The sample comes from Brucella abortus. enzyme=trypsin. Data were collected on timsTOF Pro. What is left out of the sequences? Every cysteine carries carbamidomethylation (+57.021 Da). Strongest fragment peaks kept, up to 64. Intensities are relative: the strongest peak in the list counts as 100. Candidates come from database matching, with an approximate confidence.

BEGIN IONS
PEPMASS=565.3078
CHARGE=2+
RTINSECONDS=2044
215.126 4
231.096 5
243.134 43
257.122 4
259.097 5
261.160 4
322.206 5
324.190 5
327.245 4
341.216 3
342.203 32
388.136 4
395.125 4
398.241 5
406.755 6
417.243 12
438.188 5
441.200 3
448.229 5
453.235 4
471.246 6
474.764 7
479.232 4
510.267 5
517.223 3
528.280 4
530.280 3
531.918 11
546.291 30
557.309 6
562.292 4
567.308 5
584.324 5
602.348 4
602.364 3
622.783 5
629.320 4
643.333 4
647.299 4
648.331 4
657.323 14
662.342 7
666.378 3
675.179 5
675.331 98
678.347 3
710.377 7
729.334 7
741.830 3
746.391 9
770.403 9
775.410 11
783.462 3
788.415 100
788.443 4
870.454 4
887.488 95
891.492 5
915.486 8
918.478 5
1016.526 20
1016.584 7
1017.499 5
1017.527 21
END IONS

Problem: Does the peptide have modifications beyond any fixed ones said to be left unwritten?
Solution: None to report.

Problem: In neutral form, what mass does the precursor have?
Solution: That works out to 1128.601 Da: (m/z − 1.00728) × 2.

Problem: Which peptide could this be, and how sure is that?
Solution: LEVIERNEK
Chance of being right: 0.90
Other candidates: n/a

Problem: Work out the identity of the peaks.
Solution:
788.415,y6
675.331,y5
887.488,y7
243.134,b2
342.203,b3
546.291,y4
1017.527,y8 isotope
1016.526,y8
657.323,y5-H2O
770.403,y6-H2O
324.190,b3-H2O
584.324,b5
870.454,y7-NH3
528.280,y4-H2O